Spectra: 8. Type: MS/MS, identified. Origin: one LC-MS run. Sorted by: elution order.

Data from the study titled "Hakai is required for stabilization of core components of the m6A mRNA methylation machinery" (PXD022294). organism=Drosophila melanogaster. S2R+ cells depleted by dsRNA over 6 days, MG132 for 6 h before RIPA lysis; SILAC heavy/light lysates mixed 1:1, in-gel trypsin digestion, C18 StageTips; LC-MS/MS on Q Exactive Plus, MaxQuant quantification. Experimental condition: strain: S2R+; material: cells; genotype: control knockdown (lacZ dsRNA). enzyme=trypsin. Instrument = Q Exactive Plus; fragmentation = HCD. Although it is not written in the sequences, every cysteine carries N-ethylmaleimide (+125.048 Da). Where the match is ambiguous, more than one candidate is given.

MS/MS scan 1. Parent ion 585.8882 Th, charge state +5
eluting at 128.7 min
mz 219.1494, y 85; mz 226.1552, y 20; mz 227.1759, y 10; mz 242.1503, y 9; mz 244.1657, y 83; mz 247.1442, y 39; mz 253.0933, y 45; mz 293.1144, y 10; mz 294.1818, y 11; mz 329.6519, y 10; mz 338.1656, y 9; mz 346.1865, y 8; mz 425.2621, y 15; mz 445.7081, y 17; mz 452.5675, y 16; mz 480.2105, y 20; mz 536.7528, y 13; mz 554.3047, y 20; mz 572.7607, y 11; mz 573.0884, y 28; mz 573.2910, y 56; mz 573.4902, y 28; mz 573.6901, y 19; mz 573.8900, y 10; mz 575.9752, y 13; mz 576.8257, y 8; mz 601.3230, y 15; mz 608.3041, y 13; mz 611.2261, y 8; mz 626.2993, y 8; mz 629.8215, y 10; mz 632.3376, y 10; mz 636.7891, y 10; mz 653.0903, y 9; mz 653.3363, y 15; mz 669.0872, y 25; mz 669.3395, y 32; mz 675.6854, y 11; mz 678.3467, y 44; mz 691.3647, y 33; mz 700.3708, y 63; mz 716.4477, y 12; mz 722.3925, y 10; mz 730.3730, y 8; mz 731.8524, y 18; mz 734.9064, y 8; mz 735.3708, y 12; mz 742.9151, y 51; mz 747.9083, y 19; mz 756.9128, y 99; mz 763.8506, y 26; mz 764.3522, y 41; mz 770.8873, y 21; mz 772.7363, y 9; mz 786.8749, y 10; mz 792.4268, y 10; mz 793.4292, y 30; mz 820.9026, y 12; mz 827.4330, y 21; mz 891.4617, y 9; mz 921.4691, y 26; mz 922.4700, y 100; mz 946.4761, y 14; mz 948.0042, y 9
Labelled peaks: y3 at 425.2621, y4 at 554.3047, y5 at 691.3647, y5^2 at 346.1865, y9^2 at 629.8215, y10^2 at 678.3467, y10^3 at 452.5675, y11^2 at 735.3708, y12^2 at 770.8873, y13^2 at 827.4330, y14^2 at 891.4617, y15^2 at 948.0042, y15^3 at 632.3376, b2 at 253.0933, b5 at 611.2261, b9^2 at 572.7607, b10^2 at 636.7891, y10-18^2 at 669.3395, precursor-64^5 at 573.0884, precursor-64^5 13C at 573.2910, precursor-64^5 13C2 at 573.4902, precursor-64^5 13C3 at 573.6901
Ranked matches:
1) HDPNM(+15.99)KYELQLANPKEFYHELHR	firm

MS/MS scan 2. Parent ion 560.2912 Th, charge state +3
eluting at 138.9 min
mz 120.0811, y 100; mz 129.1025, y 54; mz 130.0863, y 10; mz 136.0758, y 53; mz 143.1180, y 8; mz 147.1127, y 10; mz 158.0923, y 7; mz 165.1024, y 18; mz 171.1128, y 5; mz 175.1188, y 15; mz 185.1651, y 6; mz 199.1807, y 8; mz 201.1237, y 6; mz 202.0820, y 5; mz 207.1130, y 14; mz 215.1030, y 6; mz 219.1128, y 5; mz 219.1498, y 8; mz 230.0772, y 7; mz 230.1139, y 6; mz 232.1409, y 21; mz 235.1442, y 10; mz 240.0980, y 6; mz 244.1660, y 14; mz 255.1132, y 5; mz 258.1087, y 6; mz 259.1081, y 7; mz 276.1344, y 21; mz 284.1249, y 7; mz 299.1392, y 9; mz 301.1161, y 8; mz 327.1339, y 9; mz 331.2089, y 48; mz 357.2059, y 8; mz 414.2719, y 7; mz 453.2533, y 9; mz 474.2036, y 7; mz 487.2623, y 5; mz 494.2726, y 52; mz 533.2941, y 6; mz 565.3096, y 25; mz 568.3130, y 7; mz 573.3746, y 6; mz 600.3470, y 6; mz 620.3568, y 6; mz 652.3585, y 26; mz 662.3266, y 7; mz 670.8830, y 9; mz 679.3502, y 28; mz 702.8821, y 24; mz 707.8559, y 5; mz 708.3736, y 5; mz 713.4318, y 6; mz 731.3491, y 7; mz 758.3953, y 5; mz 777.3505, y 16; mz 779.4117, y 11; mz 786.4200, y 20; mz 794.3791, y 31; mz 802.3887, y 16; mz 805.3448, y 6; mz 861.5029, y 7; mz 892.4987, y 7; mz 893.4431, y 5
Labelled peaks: y1 at 175.1188, y2 at 232.1409, y3 at 331.2089, y4 at 494.2726, y5 at 565.3096, y6 at 679.3502, y7 at 794.3791, y8 at 893.4431, b4 at 568.3130, b6 at 786.4200, y1-17 at 158.0923, y6-17 at 662.3266, y7-17 at 777.3505, int(AV-28) at 143.1180, int(AV) at 171.1128, int(DN-28) at 202.0820, int(VD) at 215.1030, int(FA) at 219.1128, int(DN) at 230.0772, int(YY-28) at 299.1392, int(DNA) at 301.1161, int(YY) at 327.1339, int(YYF) at 474.2036, immonium F at 120.0811, immonium Y at 136.0758
Ranked matches:
1) LKYYFAVDNAYVGR	firm

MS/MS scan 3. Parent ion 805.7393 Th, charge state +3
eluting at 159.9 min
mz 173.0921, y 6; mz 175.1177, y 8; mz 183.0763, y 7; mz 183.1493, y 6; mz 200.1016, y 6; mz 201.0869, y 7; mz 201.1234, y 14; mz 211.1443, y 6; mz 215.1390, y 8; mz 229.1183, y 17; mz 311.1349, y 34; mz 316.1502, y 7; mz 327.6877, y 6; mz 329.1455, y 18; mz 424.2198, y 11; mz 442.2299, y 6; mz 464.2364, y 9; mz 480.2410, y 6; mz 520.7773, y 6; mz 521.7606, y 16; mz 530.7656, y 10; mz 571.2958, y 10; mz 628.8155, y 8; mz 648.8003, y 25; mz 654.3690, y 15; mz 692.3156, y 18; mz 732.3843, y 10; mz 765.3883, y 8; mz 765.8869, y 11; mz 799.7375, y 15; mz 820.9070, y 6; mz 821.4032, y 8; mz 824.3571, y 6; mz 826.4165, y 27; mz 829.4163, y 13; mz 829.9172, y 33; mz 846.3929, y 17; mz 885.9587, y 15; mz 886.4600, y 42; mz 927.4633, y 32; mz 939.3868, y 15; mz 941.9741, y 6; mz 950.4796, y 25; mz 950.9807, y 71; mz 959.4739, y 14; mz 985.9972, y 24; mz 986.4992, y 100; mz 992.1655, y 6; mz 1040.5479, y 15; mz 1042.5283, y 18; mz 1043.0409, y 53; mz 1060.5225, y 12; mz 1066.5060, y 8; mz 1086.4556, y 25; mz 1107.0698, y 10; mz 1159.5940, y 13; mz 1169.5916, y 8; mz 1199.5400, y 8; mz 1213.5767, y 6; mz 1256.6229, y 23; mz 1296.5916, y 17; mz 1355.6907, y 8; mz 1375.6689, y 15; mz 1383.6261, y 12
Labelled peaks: y1 at 175.1177, y5 at 654.3690, y5^2 at 327.6877, y7 at 826.4165, y8 at 927.4633, y8^2 at 464.2364, y9 at 1040.5479, y9^2 at 520.7773, y10 at 1169.5916, y11 at 1256.6229, y11^2 at 628.8155, y12 at 1355.6907, b6 at 846.3929, b7 at 959.4739, b7^2 at 480.2410, b8 at 1060.5225, b8^2 at 530.7656, b9 at 1159.5940, b11 at 1375.6689, b8-18^2 at 521.7606, b9-18^2 at 571.2958, precursor-18^3 at 799.7375
Ranked matches:
1) RLACYNLTVSELTGDHQLTR	firm
Probable co-eluting peptide: VESPLFDCSQYAK, 2+, precursor 806.37. Ions: b2 at 229.1183, b3 at 316.1502, y6 at 824.3571, y7 at 939.3868, y8 at 1086.4556, y9 at 1199.5400, y10 at 1296.5916, y11 at 1383.6261

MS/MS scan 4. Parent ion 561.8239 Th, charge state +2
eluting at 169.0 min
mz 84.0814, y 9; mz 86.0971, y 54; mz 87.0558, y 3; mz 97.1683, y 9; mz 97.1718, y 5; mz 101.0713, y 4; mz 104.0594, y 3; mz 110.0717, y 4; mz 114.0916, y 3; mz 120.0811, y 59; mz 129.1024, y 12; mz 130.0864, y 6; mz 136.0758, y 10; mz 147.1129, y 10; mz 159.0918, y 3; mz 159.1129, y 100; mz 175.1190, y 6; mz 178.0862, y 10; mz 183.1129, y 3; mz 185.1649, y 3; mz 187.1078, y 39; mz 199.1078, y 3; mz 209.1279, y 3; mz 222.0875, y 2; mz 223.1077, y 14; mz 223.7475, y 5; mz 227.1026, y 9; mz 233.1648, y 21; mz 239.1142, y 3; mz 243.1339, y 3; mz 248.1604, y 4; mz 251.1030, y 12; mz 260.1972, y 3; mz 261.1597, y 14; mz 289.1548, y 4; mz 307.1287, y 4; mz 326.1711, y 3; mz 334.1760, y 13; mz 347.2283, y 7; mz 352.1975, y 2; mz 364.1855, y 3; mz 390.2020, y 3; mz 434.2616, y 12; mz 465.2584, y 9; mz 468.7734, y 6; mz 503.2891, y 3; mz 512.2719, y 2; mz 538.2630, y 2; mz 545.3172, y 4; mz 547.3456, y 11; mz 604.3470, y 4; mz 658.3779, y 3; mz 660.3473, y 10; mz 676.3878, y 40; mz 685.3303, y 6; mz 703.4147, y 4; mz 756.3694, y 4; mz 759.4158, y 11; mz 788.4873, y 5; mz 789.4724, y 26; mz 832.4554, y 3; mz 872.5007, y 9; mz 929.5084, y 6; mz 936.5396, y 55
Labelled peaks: y1 at 147.1129, y2 at 260.1972, y3 at 347.2283, y4 at 434.2616, y5 at 547.3456, y6 at 676.3878, y7 at 789.4724, y8 at 936.5396, y8^2 at 468.7734, b2 at 187.1078, b3 at 334.1760, y1-18 at 129.1024, y1-17 at 130.0864, y6-18 at 658.3779, a2 at 159.1129, int(FL-28) at 233.1648, int(LE) at 243.1339, int(FL) at 261.1597, int(FLE) at 390.2020, int(FLEL) at 503.2891, immonium K-17 at 84.0814, immonium L/I at 86.0971, immonium F at 120.0811
Ranked matches:
1) SVFLELSSLK	firm
Probable co-eluting peptide: THIADFAPEVAWVTK, 3+, precursor 562.29. Ions: b2 at 239.1142, y2 at 248.1604, b3 at 352.1975, b5 at 538.2630, y5 at 604.3470, b6 at 685.3303, y6 at 703.4147, b7 at 756.3694, y7 at 832.4554, y8 at 929.5084

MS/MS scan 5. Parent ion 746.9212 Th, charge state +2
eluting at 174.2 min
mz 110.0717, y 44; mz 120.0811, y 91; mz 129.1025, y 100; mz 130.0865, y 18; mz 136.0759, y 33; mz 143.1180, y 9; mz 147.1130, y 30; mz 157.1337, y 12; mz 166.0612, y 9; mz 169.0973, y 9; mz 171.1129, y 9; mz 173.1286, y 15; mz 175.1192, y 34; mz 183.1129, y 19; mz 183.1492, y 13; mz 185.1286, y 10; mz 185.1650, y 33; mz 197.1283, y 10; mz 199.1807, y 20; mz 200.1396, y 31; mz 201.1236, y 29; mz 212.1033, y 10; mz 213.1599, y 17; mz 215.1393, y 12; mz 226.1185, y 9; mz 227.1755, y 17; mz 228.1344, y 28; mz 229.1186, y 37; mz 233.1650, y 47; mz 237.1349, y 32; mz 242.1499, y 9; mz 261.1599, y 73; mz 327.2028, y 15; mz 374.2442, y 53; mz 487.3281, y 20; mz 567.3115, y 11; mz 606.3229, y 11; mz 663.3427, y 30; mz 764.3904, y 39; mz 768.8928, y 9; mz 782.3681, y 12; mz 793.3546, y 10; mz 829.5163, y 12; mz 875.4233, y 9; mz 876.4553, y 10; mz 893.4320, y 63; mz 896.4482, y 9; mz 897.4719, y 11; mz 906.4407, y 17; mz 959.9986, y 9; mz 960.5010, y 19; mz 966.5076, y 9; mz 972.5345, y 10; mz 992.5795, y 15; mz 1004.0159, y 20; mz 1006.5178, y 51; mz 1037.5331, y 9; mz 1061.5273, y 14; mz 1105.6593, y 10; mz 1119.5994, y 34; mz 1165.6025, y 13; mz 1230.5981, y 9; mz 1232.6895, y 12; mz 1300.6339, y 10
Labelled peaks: y1 at 175.1192, y6 at 606.3229, y7 at 663.3427, y8 at 764.3904, y9 at 893.4320, y10 at 1006.5178, y11 at 1119.5994, y12 at 1232.6895, b2 at 261.1599, b3 at 374.2442, b4 at 487.3281, y9-18 at 875.4233, a2 at 233.1650, immonium F at 120.0811
Ranked matches:
1) LFILLETGSTAATR	firm

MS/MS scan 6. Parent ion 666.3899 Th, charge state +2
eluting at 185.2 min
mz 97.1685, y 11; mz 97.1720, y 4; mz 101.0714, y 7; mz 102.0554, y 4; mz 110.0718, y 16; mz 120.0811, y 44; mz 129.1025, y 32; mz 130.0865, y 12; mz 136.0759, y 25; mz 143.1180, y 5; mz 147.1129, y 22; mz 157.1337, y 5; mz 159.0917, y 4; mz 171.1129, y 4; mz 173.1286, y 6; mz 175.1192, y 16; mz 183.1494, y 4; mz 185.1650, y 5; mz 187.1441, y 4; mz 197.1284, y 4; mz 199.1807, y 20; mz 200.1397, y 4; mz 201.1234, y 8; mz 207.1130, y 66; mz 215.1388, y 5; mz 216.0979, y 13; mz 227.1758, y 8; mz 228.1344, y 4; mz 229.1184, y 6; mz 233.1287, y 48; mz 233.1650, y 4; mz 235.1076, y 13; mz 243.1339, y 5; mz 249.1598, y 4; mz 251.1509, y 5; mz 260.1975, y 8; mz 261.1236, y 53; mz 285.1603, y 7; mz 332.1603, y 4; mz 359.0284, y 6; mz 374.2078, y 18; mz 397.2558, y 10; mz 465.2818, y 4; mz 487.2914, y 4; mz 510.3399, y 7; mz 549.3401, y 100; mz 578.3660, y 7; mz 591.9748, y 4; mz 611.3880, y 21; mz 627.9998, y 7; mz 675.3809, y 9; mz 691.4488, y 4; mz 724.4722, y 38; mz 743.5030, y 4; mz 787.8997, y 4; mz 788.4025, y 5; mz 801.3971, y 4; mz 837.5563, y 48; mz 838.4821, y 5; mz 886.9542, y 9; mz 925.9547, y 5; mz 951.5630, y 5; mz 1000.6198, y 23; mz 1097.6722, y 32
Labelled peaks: y1 at 147.1129, y2 at 260.1975, y3 at 397.2558, y4 at 510.3399, y5 at 611.3880, y6 at 724.4722, y7 at 837.5563, y8 at 1000.6198, y9 at 1097.6722, y9^2 at 549.3401, b2 at 235.1076, b3 at 332.1603, y1-18 at 129.1025, y1-17 at 130.0865, a2 at 207.1130, int(LT-28) at 187.1441, int(LT-18) at 197.1284, int(IL-28) at 199.1807, int(LT) at 215.1388, int(IL) at 227.1758, int(PY-28) at 233.1287, int(LH) at 251.1509, int(PY) at 261.1236, int(PYI) at 374.2078, int(LTLH) at 465.2818, int(PYIL) at 487.2914, immonium H at 110.0718, immonium F at 120.0811, immonium Y at 136.0759
Ranked matches:
1) SFPYILTLHLK	firm

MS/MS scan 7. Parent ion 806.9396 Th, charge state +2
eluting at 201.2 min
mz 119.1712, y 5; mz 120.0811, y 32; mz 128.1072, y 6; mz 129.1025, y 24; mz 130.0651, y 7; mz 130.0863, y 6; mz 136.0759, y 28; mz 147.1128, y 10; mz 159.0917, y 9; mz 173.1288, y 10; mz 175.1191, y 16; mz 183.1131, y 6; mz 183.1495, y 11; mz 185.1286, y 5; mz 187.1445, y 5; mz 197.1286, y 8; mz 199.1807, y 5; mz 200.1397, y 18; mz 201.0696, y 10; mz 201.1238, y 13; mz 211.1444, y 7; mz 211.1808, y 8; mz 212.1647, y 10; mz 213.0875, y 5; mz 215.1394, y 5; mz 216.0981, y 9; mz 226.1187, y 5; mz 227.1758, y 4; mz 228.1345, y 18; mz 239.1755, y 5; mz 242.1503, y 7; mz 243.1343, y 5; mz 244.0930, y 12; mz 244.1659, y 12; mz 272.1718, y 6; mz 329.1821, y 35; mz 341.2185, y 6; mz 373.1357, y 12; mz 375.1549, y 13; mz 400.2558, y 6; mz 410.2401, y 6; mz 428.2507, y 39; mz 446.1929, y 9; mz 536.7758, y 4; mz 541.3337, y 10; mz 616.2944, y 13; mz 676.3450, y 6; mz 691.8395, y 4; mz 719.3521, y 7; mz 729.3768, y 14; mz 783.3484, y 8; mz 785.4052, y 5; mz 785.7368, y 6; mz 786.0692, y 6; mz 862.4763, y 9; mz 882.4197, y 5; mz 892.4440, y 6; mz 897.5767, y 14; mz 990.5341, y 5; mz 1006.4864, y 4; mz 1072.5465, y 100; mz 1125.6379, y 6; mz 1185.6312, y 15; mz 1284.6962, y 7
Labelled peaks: y1 at 175.1191, y5 at 676.3450, y9 at 1072.5465, y9^2 at 536.7758, y10 at 1185.6312, y11 at 1284.6962, b2 at 201.1238, b3 at 329.1821, b4 at 428.2507, b5 at 541.3337, b2-18 at 183.1131, b4-18 at 410.2401, a2 at 173.1288, a4 at 400.2558, int(LQV) at 341.2185
Ranked matches:
1) SLQVIPLADEMLQR	good

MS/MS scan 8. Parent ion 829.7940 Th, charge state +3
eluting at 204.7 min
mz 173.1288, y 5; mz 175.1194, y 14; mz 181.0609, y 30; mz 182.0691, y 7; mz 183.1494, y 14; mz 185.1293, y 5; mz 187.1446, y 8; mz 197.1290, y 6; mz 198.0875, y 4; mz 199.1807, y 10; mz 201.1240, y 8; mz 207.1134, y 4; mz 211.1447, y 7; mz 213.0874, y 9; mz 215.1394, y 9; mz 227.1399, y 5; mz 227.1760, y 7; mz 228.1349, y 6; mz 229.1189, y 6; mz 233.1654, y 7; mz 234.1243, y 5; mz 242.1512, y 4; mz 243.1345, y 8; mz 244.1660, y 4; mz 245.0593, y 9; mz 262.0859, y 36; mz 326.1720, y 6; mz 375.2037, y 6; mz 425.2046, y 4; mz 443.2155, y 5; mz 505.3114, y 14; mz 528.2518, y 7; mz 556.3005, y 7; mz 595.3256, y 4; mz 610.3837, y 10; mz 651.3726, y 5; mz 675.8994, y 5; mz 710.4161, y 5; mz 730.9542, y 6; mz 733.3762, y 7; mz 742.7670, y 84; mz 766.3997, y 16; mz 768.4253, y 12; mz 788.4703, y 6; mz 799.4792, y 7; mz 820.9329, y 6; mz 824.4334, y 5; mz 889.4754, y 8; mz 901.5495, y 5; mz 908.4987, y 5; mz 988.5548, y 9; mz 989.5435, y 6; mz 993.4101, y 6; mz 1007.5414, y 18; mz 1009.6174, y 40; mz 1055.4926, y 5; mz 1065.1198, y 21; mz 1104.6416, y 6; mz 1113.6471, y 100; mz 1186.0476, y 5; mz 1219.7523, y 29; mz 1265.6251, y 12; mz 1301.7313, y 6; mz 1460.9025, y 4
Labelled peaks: y2 at 244.1660, y7 at 799.4792, y9 at 1009.6174, y9^2 at 505.3114, y11 at 1219.7523, y11^2 at 610.3837, y13 at 1460.9025, y13^2 at 730.9542, y14^2 at 788.4703, y16^2 at 901.5495, y19^2 at 1065.1198, y19^3 at 710.4161, y20^2 at 1113.6471, y20^3 at 742.7670, b2 at 262.0859, y2-17 at 227.1399, y20-18^2 at 1104.6416, b2-64 at 198.0875, b2-17 at 245.0593, int(IS-28) at 173.1288, int(PL-28) at 183.1494, int(AL) at 185.1293, int(LL-28) at 199.1807, int(IS) at 201.1240, int(PL) at 211.1447, int(EL-28) at 215.1394, int(LL) at 227.1760, int(LD) at 229.1189, int(LQ) at 242.1512, int(EL) at 243.1345, int(PPTE) at 425.2046, int(PPTELL) at 651.3726
Ranked matches:
1) NM(+15.99)PPTELLDLQPLPISALRQPK	good